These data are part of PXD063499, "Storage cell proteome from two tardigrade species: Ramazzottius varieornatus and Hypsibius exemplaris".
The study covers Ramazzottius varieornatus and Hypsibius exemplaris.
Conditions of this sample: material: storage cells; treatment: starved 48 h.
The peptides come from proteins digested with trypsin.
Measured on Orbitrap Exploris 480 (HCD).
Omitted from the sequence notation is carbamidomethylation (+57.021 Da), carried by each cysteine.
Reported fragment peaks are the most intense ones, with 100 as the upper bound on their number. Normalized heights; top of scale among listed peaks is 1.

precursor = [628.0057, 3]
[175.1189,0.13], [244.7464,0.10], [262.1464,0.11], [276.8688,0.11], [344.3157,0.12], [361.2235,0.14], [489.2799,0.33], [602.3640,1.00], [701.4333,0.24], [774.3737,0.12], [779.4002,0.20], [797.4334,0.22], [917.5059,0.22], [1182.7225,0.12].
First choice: TIGHTVTSPADTVLQVSR
Match confidence: highly likely, 90%
Modifications: none | Molecular formula: C80H136N24O28 | Monoisotopic mass: 1880.9956 Da | Error: -0.2 ppm | Matched intensity: 72% | Backbone bonds with an ion: 6 of 17 | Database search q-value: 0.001
Peak identities: 175.12 [y1 +R], 361.22 [y3 +VS], 489.28 [y4 +Q], 602.36 [y5 +L], 701.43 [y6 +V], 917.51 [y8 +DT], 779.40 [b8-18]